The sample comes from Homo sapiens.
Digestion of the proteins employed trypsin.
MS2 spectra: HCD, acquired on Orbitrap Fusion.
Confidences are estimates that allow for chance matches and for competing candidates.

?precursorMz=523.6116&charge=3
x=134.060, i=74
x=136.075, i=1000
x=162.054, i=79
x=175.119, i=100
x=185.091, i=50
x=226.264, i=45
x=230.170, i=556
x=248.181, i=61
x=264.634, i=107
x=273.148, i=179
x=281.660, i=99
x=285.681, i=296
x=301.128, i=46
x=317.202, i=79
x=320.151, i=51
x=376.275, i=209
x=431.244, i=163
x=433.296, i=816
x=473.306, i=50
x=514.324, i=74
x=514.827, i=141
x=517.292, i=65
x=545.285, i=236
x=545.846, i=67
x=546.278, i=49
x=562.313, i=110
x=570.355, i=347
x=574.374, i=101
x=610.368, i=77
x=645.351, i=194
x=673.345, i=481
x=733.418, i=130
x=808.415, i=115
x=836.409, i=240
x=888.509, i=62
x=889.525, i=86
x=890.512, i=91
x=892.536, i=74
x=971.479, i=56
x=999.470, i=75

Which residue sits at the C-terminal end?
K, that is, lysine.

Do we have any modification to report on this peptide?
Yes, it carries a TMT 6/10/11-plex tag on the N-terminus and a TMT 6/10/11-plex tag on K9.

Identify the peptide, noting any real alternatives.
1) [+229.1629]-SNNQYYHGK[+229.1629] (prob. 0.99)

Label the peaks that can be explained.
ion	m/z
imm(Y)	136.075
tag ion	230.170
y(3)^2	285.681
int(YH)	301.128
b(1)	317.202
y(1)	376.275
b(2)	431.244
y(2)	433.296
a(3)	517.292
b(3)	545.285
y(3)	570.355
a(4)	645.351
b(4)	673.345
y(4)	733.418
a(5)	808.415
b(5)	836.409
a(6)	971.479
b(6)	999.470